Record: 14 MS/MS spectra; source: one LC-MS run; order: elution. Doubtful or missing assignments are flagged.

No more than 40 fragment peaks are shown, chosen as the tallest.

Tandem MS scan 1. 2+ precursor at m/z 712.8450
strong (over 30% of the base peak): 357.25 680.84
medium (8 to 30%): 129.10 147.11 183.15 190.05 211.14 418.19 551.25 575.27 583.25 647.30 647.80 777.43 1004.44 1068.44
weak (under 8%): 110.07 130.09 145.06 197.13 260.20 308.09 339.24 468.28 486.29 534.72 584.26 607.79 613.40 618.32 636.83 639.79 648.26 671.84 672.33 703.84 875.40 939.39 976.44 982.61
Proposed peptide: [+42.0106]-M[+15.9949]MNGRPGHEPLK (98%)
Interpreted peaks: 110.07: H immonium; 129.10: y1-18; 130.09: y1-17; 147.11: y1; 190.05: b1; 260.20: y2; 339.24: y3-18; 357.25: y3; 468.28: y4-18; 486.29: y4; 534.72: b9^2; 583.25: b10^2; 584.26: b5-64; 618.32: y11^2; 639.79: b11^2; 648.26: b5; 680.84: precursor-64^2; 703.84: precursor-18^2; 777.43: y7; 875.40: b8-64; 939.39: b8; 1004.44: b9-64; 1068.44: b9

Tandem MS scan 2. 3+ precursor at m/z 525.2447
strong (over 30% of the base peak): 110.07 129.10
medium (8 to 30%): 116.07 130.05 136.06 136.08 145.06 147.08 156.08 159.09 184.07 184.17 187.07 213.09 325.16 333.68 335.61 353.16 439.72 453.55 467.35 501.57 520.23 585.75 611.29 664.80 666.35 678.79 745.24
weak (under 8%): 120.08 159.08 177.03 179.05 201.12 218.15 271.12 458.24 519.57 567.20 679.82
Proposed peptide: SGAHGEEGSARMWKA (90%)
Interpreted peaks: 110.07: H immonium; 145.06: b2; 159.09: W immonium; 201.12: y2-17; 218.15: y2; 325.16: a4; 353.16: b4; 453.55: y12^3; 519.57: precursor-17^3; 520.23: b11^2; 585.75: b12^2; 611.29: y11^2; 678.79: b13^2; 679.82: y12^2

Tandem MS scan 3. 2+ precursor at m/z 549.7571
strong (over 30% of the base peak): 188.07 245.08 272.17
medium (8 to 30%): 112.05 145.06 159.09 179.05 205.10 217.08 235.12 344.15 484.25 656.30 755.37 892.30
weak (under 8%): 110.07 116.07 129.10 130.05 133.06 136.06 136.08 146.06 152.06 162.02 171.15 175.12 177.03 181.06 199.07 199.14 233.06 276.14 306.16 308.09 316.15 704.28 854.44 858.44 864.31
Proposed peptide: DEVVGDPDPR (99%)
Interpreted peaks: 171.15: internal VV-28; 175.12: y1; 199.14: internal VV; 217.08: a2; 245.08: b2; 272.17: y2; 316.15: a3; 344.15: b3; 484.25: y4; 656.30: y6; 755.37: y7; 854.44: y8

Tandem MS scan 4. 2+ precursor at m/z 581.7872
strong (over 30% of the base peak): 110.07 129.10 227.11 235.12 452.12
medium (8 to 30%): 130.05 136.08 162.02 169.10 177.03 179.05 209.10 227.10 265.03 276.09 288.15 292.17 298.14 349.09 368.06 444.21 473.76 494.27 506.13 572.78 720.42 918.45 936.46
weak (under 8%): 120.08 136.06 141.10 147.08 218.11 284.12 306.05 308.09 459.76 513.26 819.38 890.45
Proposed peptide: HPADFTPAVHA (90%)
Interpreted peaks: 110.07: H immonium; 120.08: F immonium; 141.10: internal PA-28; 169.10: internal PA; 209.10: y2-18; 227.11: y2; 235.12: b2; 284.12: internal PAD; 288.15: b3-18; 494.27: y5; 513.26: y10^2; 572.78: precursor-18^2; 819.38: b8-18; 918.45: b9-18; 936.46: b9

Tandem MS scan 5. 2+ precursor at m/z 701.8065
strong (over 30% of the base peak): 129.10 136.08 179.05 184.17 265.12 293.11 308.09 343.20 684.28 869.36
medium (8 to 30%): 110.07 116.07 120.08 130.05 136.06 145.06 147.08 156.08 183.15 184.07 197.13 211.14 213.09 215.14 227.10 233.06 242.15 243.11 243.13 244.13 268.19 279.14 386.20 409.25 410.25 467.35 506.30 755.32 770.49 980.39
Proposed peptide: YEIQNAPEQACH (90%)
Interpreted peaks: 110.07: H immonium; 136.08: Y immonium; 156.08: y1; 265.12: a2; 293.11: b2; 684.28: y6; 755.32: y7; 869.36: y8; 980.39: y9-17

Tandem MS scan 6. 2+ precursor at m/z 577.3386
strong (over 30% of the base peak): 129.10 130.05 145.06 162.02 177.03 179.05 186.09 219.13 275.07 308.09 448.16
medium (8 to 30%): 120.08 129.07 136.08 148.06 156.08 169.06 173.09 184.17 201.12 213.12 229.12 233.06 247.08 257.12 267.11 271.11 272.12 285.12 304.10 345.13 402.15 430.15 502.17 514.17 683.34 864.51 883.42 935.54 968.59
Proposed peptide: GQAAARPLVATV (90%)
Interpreted peaks: 169.06: b2-17; 186.09: b2; 201.12: y2-18; 219.13: y2; 257.12: b3; 864.51: b9; 935.54: b10; 968.59: y10

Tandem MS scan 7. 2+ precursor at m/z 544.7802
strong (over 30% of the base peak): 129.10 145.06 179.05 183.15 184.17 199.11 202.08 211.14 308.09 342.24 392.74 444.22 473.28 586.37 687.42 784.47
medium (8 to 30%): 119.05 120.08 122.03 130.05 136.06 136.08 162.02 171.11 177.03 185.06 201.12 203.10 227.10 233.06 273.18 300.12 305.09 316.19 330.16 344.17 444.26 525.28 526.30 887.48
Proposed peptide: SNCPTIGQIR (99%)
Interpreted peaks: 185.06: b2-17; 202.08: b2; 305.09: b3; 392.74: y7^2; 473.28: y4; 586.37: y5; 687.42: y6; 784.47: y7; 887.48: y8

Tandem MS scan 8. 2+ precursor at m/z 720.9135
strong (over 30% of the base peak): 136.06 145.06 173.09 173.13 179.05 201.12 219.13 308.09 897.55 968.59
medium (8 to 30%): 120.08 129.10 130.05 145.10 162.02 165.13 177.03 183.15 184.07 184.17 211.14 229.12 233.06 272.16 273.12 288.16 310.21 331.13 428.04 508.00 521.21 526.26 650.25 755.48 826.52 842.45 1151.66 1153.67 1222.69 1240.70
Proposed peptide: SLSGQAAARPLVATV (99%)
Interpreted peaks: 145.06: internal SG; 145.10: internal AT-28; 173.09: internal AT; 173.13: a2; 183.15: internal PL-28; 201.12: b2; 211.14: internal PL; 219.13: y2; 272.16: y3-18; 273.12: internal SGQ; 288.16: b3; 310.21: internal PLV; 526.26: b6-18; 755.48: y7; 826.52: y8; 842.45: b9; 897.55: y9; 968.59: y10; 1151.66: b12; 1153.67: y12; 1222.69: b13; 1240.70: y13

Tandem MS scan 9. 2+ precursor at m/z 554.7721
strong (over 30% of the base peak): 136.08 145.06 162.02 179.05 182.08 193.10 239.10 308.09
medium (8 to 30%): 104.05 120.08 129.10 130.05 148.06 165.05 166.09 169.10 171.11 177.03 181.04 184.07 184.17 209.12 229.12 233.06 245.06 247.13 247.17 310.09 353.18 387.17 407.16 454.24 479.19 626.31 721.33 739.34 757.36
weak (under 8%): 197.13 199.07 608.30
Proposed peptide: PATTPTGMIGY (99%)
Interpreted peaks: 104.05: M immonium; 136.08: Y immonium; 169.10: b2; 182.08: y1; 239.10: y2; 353.18: b4-18; 387.17: internal PTGM; 608.30: b7-18; 626.31: b7; 739.34: b8-18; 757.36: b8

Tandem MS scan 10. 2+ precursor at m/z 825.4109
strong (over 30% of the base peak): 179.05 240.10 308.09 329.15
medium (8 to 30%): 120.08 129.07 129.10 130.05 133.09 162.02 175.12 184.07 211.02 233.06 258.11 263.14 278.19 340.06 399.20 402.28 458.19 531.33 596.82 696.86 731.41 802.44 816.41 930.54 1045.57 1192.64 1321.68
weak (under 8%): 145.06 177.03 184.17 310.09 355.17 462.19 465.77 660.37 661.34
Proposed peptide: [+42.0106]-SQAEFDKAAEEVKR (99%)
Interpreted peaks: 120.08: F immonium; 130.05: b1; 175.12: y1; 240.10: b2-18; 258.11: b2; 329.15: b3; 402.28: y3; 458.19: b4; 465.77: y8^2; 531.33: y4; 596.82: y10^2; 660.37: y5; 661.34: y11^2; 696.86: y12^2; 731.41: y6; 802.44: y7; 816.41: precursor-18^2; 930.54: y8; 1045.57: y9; 1192.64: y10; 1321.68: y11

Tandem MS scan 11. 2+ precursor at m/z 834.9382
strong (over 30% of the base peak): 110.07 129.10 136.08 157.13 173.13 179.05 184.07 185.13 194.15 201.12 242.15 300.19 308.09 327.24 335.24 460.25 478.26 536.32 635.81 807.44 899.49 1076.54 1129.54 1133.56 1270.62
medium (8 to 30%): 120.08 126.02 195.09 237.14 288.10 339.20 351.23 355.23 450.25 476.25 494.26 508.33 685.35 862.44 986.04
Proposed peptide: SLVVHGPGDIRLENY (90%)
Interpreted peaks: 110.07: H immonium; 136.08: Y immonium; 173.13: a2; 201.12: b2; 300.19: b3; 508.33: a5; 536.32: b5; 635.81: y11^2; 685.35: y12^2; 807.44: y6; 862.44: b9; 1076.54: y9; 1133.56: y10; 1270.62: y11

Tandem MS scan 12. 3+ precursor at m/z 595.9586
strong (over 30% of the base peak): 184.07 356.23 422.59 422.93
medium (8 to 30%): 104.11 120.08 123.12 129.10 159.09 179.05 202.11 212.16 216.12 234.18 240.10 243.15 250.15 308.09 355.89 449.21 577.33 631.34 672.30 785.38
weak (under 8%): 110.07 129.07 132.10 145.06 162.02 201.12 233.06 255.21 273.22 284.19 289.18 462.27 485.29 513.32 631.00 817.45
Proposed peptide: [+42.0106]-ADRDATLWASHEKML (60%)
Interpreted peaks: 110.07: H immonium; 132.10: y1; 159.09: W immonium; 672.30: b6; 785.38: b7

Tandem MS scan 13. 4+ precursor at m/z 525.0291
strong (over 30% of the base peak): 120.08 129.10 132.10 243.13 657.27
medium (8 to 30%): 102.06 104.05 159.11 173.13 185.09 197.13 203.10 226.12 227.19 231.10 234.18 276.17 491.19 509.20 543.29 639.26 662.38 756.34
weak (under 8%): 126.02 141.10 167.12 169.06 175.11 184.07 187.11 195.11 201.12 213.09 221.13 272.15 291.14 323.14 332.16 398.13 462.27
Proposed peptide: EGDNKMVTTFKGIKSVTEL (60%)
Interpreted peaks: 102.06: a1; 104.05: M immonium; 120.08: F immonium; 132.10: y1; 159.11: internal SV-28; 169.06: b2-18; 173.13: internal VT-28; 175.11: internal TT-28; 185.09: internal TT-18; 187.11: internal SV; 201.12: internal VT; 203.10: internal TT; 213.09: internal TE-18; 231.10: internal TE; 243.13: y2-18; 276.17: internal FK; 398.13: b4-18; 657.27: b6-18; 662.38: y12^2; 756.34: b7-18

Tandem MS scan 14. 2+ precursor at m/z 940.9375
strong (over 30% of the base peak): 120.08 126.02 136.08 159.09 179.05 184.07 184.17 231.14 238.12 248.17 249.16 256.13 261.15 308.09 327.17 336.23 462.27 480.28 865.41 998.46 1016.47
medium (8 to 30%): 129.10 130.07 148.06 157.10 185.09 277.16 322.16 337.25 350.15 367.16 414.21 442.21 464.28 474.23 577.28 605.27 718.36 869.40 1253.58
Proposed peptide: SPPGDTSNLFPGTWYLE (90%)
Interpreted peaks: 120.08: F immonium; 136.08: Y immonium; 148.06: y1; 157.10: a2; 159.09: W immonium; 185.09: b2; 238.12: internal PGT-18; 256.13: internal PGT; 261.15: y2; 367.16: internal PPGD; 442.21: internal PGTW; 605.27: internal PGTWY; 718.36: internal PGTWYL; 865.41: y7; 869.40: b9; 998.46: b10-18; 1016.47: b10; 1253.58: b13-18

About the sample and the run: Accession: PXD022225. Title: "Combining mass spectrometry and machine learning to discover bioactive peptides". This one is from Mus musculus. The spectra come from peptides that were not subjected to protease digestion. These are HCD spectra.